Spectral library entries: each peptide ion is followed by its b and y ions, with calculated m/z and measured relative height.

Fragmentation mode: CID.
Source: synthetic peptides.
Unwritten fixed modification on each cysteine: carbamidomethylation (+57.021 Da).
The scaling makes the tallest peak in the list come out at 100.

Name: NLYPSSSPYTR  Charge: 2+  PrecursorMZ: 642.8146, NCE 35
228.134  5 <b2>
276.167  1 <y2>
312.161  1 <y5^2+>
391.198  44 <b3>
399.193  2 <y7^2+>
439.230  1 <y3>
447.719  3 <y8^2+>
488.250  2 <b4>
529.251  19 <y9^2+>
536.283  3 <y4>
575.282  1 <b5>
585.793  8 <y10^2+>
623.315  3 <y5>
662.314  1 <b6>
710.347  2 <y6>
749.346  2 <b7>
797.379  2 <y7>
846.399  1 <b8>
894.432  100 <y8>
1009.463  1 <b9>
1057.495  12 <y9>
1110.510  2 <b10>
1170.579  1 <y10>

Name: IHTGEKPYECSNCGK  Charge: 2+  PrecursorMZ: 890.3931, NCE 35
251.150  4 <b2>
352.198  7 <b3>
364.165  4 <y3>
382.208  1 <b7^2+>
409.219  1 <b4>
478.208  3 <y4>
509.192  1 <y8^2+>
528.261  1 <b9^2+>
538.262  13 <b5>
557.718  1 <y9^2+>
565.240  7 <y5>
608.277  1 <b10^2+>
621.766  3 <y10^2+>
651.793  1 <b11^2+>
666.357  20 <b6>
686.287  1 <y11^2+>
714.798  2 <y12^2+>
725.271  19 <y6>
763.410  2 <b7>
765.322  56 <y13^2+>
788.830  7 <b13^2+>
817.340  10 <b14^2+>
833.851  25 <y14^2+>
854.313  8 <y7>
926.473  4 <b8>
1017.376  3 <y8>
1055.516  12 <b9>
1114.429  100 <y9>
1215.546  4 <b10>
1242.524  21 <y10>
1302.578  3 <b11>
1371.567  4 <y11>
1416.621  6 <b12>
1428.588  22 <y12>
1529.636  23 <y13>
1576.652  1 <b13>
1633.673  1 <b14>
1666.695  1 <y14>

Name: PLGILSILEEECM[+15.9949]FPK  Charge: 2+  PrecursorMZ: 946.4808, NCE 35
268.166  3 <b3>
381.250  16 <b4>
391.234  8 <y3>
494.334  21 <b5>
538.269  6 <y4>
543.218  1 <y8^2+>
581.366  11 <b6>
599.760  1 <y9^2+>
694.450  12 <b7>
698.300  27 <y5>
756.360  1 <y12^2+>
807.534  19 <b8>
827.343  29 <y6>
841.412  4 <y14^2+>
897.954  1 <y15^2+>
936.576  13 <b9>
956.385  29 <y7>
1065.619  12 <b10>
1085.428  72 <y8>
1194.662  13 <b11>
1198.512  100 <y9>
1311.596  25 <y10>
1354.692  4 <b12>
1398.628  56 <y11>
1501.728  6 <b13>
1511.712  32 <y12>
1624.796  2 <y13>
1648.796  16 <b14>
1681.818  5 <y14>
1745.849  1 <b15>
1794.902  1 <y15>

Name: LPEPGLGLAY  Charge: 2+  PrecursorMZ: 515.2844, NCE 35
182.081  43 <y1>
211.144  1 <b2>
253.118  16 <y2>
340.187  14 <b3>
366.202  2 <y3>
423.224  13 <y4>
437.239  1 <b4>
494.261  12 <b5>
536.308  2 <y5>
593.329  1 <y6>
607.345  13 <b6>
664.366  2 <b7>
690.382  16 <y7>
777.451  30 <b8>
819.425  1 <y8>
848.488  100 <b9>

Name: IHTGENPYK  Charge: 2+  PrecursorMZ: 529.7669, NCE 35
205.113  1 <b4^2+>
251.150  14 <b2>
261.140  1 <y4^2+>
310.176  1 <y2>
325.661  1 <y5^2+>
352.198  2 <b3>
375.182  1 <b7^2+>
407.229  1 <y3>
409.219  1 <b4>
456.714  1 <b8^2+>
473.225  13 <y8^2+>
521.272  100 <y4>
538.262  1 <b5>
650.314  1 <y5>
652.305  1 <b6>
707.336  7 <y6>
749.358  1 <b7>
808.384  31 <y7>
912.421  1 <b8>
945.442  1 <y8>

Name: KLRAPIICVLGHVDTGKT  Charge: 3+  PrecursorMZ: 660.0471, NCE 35
235.166  1 <b4^2+>
242.186  1 <b2>
248.160  2 <y2>
261.132  1 <y5^2+>
305.182  2 <y3>
340.234  1 <b6^2+>
379.196  3 <y7^2+>
396.776  8 <b7^2+>
398.287  3 <b3>
406.230  17 <y4>
464.248  4 <y9^2+>
469.325  9 <b4>
476.792  9 <b8^2+>
521.257  5 <y5>
526.326  25 <b9^2+>
566.377  3 <b5>
582.868  18 <b10^2+>
611.379  14 <b11^2+>
620.325  52 <y6>
679.461  10 <b6>
679.908  10 <b12^2+>
729.442  14 <b13^2+>
755.408  2 <y14^2+>
757.384  9 <y7>
786.956  100 <b14^2+>
792.545  8 <b7>
814.405  20 <y8>
837.480  20 <b15^2+>
865.990  78 <b16^2+>
868.977  11 <y16^2+>
925.519  6 <y17^2+>
927.489  9 <y9>
930.038  26 <b17^2+>
952.576  2 <b8>
1026.558  4 <y10>
1051.645  5 <b9>
1164.729  3 <b10>
1186.589  2 <y11>
1221.750  2 <b11>
1299.673  1 <y12>

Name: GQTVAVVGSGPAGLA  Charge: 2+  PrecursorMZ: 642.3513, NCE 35
186.087  1 <b2>
203.139  1 <y2>
260.160  13 <y3>
287.135  1 <b3>
331.198  1 <y4>
386.203  3 <b4>
428.250  4 <y5>
457.241  3 <b5>
485.272  8 <y6>
556.309  53 <b6>
572.304  5 <y7>
629.325  1 <y8>
655.377  1 <b7>
712.399  4 <b8>
728.394  100 <y9>
799.431  18 <b9>
827.462  2 <y10>
856.452  1 <b10>
898.499  17 <y11>
953.505  3 <b11>
997.568  2 <y12>
1024.542  36 <b12>
1081.564  7 <b13>
1098.615  2 <y13>
1194.648  1 <b14>

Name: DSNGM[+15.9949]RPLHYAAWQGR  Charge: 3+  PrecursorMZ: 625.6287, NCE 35
175.119  1 <y1>
203.066  3 <b2>
232.140  2 <y2>
309.161  1 <y5^2+>
317.109  1 <b3>
339.137  1 <b6^2+>
360.199  5 <y3>
374.131  4 <b4>
426.212  4 <y7^2+>
444.206  1 <b8^2+>
494.741  34 <y8^2+>
512.735  100 <b9^2+>
521.166  3 <b5>
546.278  39 <y4>
551.283  1 <y9^2+>
594.267  75 <b10^2+>
617.315  93 <y5>
629.785  6 <b11^2+>
665.304  64 <b12^2+>
677.267  12 <b6>
677.860  12 <y11^2+>
688.353  97 <y6>
751.378  8 <y12^2+>
758.344  8 <b13^2+>
774.320  1 <b7>
779.888  27 <y13^2+>
836.910  23 <y14^2+>
851.416  90 <y7>
880.426  1 <y15^2+>
887.404  19 <b8>
988.475  6 <y8>
1024.463  8 <b9>
1101.559  1 <y9>
1198.612  1 <y10>
1329.600  1 <b12>